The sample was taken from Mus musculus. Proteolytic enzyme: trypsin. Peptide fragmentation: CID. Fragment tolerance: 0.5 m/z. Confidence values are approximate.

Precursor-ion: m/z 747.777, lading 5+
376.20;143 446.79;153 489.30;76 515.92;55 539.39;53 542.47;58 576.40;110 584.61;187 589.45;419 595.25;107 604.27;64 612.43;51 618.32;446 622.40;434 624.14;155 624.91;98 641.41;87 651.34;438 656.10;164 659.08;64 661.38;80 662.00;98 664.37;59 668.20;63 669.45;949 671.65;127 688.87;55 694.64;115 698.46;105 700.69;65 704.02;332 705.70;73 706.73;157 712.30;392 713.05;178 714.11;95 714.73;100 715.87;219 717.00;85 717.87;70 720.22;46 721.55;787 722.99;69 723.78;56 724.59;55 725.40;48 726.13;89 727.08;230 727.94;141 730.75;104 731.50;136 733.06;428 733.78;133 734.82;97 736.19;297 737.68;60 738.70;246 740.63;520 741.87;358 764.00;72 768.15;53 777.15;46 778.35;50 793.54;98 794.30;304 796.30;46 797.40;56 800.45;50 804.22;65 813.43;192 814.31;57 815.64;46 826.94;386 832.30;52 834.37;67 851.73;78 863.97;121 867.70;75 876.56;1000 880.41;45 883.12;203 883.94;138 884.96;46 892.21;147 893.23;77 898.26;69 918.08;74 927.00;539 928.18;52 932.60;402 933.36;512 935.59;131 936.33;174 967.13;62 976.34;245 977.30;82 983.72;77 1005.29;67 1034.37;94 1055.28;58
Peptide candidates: {"(tmt)-AYQETSGHLESGYVISGTC(cam)QPSEGNLVHQK(tmt)": "almost certain"}
Chemical formula: C155[13C]8H254N42[15N]2O54S; Neutral mass: 3733.849 Da
Assigned peaks:
ion	m/z
y(1)	376.20
y(3)	641.41
y(10)(2+)	669.45
b(4)	721.55
y(4)	740.63
y(12)(2+)	813.43
b(13)(2+)	826.94
y(13)(2+)	863.97
b(14)(2+)	876.56
b(15)(2+)	933.36
y(15)(2+)	936.33
b(16)(2+)	976.34